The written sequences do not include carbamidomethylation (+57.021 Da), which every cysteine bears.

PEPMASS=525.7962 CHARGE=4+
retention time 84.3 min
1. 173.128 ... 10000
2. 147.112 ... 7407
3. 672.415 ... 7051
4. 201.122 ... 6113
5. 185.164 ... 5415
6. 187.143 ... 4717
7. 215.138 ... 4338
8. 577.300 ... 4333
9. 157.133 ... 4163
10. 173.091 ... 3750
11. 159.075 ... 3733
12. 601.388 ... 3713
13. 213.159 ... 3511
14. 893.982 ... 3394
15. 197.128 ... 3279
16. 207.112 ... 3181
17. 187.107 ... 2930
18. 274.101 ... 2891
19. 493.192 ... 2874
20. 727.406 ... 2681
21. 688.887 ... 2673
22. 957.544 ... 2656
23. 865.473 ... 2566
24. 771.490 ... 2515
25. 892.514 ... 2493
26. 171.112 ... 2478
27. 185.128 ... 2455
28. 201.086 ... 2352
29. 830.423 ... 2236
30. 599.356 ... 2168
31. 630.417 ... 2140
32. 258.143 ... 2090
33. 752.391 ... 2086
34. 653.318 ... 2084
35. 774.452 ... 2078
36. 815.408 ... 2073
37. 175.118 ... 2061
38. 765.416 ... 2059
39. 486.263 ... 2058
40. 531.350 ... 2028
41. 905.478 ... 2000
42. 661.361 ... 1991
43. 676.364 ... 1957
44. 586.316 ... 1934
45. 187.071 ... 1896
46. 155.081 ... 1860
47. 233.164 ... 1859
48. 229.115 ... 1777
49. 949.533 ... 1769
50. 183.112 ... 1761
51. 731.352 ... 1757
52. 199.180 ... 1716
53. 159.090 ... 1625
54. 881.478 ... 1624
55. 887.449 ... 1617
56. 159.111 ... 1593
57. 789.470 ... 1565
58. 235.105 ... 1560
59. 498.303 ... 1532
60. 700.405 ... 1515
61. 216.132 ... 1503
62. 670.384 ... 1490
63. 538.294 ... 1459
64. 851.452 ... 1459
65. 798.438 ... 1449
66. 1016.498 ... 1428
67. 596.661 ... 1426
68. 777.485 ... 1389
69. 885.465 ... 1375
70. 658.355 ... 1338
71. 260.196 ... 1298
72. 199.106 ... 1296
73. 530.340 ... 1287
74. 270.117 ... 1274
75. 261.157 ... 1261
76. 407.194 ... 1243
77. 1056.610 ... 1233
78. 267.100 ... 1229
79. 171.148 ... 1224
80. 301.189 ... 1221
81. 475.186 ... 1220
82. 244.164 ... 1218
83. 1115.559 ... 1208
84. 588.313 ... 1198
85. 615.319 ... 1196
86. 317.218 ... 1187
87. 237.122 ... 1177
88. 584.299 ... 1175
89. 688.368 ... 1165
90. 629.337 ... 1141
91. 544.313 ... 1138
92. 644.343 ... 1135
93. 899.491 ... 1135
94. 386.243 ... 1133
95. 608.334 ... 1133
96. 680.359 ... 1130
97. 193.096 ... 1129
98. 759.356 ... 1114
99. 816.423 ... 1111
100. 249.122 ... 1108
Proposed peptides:
1. ITVSGISKEQ(deam)VGEVAANIRK [very likely]
PTMs: deamidation on Q10
Cleavages seen: 11 of 19
Measured neutral mass: 2099.156 Da
Ion assignments:
147.112 y1
672.415 y6
187.143 a2
215.138 b2
893.982 y17^2
197.128 b2-H2O
957.544 y9
771.490 y7
258.143 int(SGI)
765.416 y14^2
885.465 y17-NH3^2
530.340 y4
1056.610 y10
301.189 y5^2
899.491 b18^2
386.243 y7^2

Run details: Palaeoproteomic analysis of dental calculus from premodern commoners buried in an urban cemetery, used to identify dietary proteins and assess the accessibility of food items. Calculus from each individual was extracted separately, and EDTA and pellet fractions were analysed by LC-MS/MS alongside bone collagen stable isotope analysis. Conditions of this sample: organism: Homo sapiens; material: dental calculus (archaeological). The proteins underwent trypsin digestion. The instrument was Q Exactive Plus, and the fragmentation method was HCD.